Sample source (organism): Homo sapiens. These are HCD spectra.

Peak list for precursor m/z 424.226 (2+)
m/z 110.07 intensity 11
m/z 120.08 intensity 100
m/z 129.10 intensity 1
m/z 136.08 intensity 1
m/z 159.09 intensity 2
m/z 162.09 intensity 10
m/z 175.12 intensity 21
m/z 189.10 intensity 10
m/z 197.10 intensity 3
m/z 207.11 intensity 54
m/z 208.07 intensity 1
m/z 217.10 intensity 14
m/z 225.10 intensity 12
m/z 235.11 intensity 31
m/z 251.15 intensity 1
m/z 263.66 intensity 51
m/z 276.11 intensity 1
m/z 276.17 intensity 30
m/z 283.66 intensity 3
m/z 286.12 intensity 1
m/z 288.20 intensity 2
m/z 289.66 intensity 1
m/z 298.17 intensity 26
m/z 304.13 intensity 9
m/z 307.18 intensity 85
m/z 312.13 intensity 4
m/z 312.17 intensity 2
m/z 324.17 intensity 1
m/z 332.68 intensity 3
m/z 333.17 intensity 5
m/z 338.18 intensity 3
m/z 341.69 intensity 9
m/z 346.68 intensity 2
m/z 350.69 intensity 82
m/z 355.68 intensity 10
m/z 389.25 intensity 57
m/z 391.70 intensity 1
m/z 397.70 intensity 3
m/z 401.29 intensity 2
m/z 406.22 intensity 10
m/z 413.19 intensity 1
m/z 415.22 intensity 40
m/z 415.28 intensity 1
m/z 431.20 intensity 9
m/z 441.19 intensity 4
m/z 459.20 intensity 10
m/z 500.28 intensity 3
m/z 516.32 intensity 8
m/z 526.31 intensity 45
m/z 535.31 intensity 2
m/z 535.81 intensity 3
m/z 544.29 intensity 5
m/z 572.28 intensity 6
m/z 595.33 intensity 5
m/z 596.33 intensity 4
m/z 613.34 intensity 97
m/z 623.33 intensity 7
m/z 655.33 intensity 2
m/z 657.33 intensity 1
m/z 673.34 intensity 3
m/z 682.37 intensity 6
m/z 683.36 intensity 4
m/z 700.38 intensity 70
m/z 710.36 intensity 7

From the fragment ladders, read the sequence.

Precursor m/z 424.226 at 2+ works out to 846.437 Da neutral mass.

y-ion series, C-terminus onward, starting at 19.018 (water plus a proton):
y1 175.12: +156.10 = R
y2 276.17: +101.05 = T
y3 389.25: +113.08 = L/I
y4 526.31: +137.06 = H
y5 613.34: +87.03 = S
y6 700.38: +87.04 = S
Last y ion to whole peptide (MH+): 147.06 = F

b series, N-terminal end first, starting from the mass of a proton (1.007):
b2 235.11: +234.10 = possibly A + Y, or F + S, or H + P
b4 459.20: +224.09 = possibly H + S
b5 572.28: +113.08 = L/I
b6 673.34: +101.06 = T
Beyond the last b ion, up to the whole peptide (MH+, less water): 156.09 = R

The peptide comes out as FSSHITR, calculated mass 846.435 Da. Caveat: nothing in these steps tells L from I.

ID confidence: high, 99%
Peak assignments:
ion	m/z
imm H	110.07
imm F	120.08
y1	175.12
int(SH-CO)	197.10
a2	207.11
b2-H2O	217.10
int(SH)	225.10
b2	235.11
int(HI)	251.15
y4²⁺	263.66
y2	276.17
y5-H2O²⁺	298.17
b3-H2O	304.13
y5²⁺	307.18
int(SSH)	312.13
int(SHI)	338.18
y6-H2O²⁺	341.69
y6²⁺	350.69
y3	389.25
prec-H2O²⁺	415.22
a4	431.20
b4-H2O	441.19
b4	459.20
y4	526.31
a5	544.29
b5	572.28
y5-H2O	595.33
y5	613.34
b6-H2O	655.33
b6	673.34
y6-H2O	682.37
y6	700.38